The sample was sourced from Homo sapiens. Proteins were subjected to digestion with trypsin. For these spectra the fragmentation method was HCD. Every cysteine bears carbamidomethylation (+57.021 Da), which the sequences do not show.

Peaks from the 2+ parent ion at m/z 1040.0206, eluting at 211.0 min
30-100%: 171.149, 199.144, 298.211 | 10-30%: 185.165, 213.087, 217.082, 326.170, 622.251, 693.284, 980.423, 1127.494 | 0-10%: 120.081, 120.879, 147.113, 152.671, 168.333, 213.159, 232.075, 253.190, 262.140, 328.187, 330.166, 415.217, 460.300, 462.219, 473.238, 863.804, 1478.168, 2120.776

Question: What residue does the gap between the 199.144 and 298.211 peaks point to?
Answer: Measured gap 99.067 versus residue mass 99.068: a match to valine (V).

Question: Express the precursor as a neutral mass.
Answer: (m/z − 1.00728) × 2 = 2078.027 Da.

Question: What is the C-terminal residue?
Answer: Lysine (K).

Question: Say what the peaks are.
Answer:
y1 +K: 147.113
y2 +D: 262.140
y4 +AE: 462.219
y5 +C: 622.251
y6 +A: 693.284
y9 +SSI: 980.423
y10 +F: 1127.494
b2 +VV: 199.144
b3 +V: 298.211
a2: 171.149
internal-VI-CO: 185.165
internal-PD: 213.087
internal-VI: 213.159
internal-DT: 217.082
internal-AC: 232.075
internal-PDL: 326.170
internal-VID: 328.187
internal-IDT: 330.166
internal-PDLF: 473.238
immonium F: 120.081

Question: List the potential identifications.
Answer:
* VVVIDTPDLFSSIACAEDK, 99%

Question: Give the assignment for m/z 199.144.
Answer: m/z 199.144, ion b2, the first 2 residues (VV), charge 1+.

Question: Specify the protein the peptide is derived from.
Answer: GTPase IMAP family member 8 (GIMAP8, Q8ND71), residues 61 to 79.